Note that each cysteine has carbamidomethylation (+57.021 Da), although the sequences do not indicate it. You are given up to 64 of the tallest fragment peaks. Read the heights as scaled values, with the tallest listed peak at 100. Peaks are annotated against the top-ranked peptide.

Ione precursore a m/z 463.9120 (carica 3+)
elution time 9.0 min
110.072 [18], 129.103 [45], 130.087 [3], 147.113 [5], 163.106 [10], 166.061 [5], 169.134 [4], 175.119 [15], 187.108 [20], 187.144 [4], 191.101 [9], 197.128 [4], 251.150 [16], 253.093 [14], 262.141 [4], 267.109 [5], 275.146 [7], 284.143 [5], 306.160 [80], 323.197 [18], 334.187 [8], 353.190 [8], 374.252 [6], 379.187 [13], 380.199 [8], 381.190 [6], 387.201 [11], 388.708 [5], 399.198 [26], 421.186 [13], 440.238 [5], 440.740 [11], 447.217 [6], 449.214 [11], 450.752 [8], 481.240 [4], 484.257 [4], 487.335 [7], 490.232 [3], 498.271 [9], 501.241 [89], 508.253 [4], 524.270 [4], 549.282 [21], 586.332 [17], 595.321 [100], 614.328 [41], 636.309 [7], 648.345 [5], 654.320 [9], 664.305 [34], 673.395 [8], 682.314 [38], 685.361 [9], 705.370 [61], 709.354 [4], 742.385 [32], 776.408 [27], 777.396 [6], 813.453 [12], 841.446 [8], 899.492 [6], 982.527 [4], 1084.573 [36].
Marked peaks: 175.119 (y1 +R) | 306.160 (y2 +M) | 421.186 (y3 +D) | 549.282 (y4 +K) | 275.146 (y4(2+)) | 648.345 (y5 +V) | 705.370 (y6 +G) | 353.190 (y6(2+)) | 776.408 (y7 +A) | 388.708 (y7(2+)) | 387.201 (b3 +RTE) | 501.241 (b4 +N) | 614.328 (b5 +I) | 685.361 (b6 +A) | 742.385 (b7 +G) | 841.446 (b8 +V) | 1084.573 (b10 +KD) | 380.199 (y7-NH3(2+)) | 586.332 (a5) | 813.453 (a8)
Matches:
- RTENIAGVKDMR - 99%
Formula: C56H100N20O19S | Monoisotopic mass: 1388.7194 Da | Error: -3.8 ppm | Explained intensity: 48% | Cleavages seen: 9 of 11 | Source protein: GTP cyclohydrolase II (SMACR_07018, A0A8S8ZCW7) | Precursor neutral mass: 1388.714 Da
Another precursor seems to contribute: LHETGGSIPVHDK (3+, m/z 463.91): 147.113 (y1) | 251.150 (b2) | 262.141 (y2) | 399.198 (y3) | 481.240 (b4) | 498.271 (y4) | 595.321 (y5) | 682.314 (b7)

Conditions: The sample derives from Sordaria macrospora. Recorded for this sample: strain: R19027 (wild type); genotype: wild type; genome: PRJNA391581; material: mycelium; time: 7 days; medium: BMM liquid medium; method: trypsin digestion, pH 8. The peptides come from proteins digested with trypsin.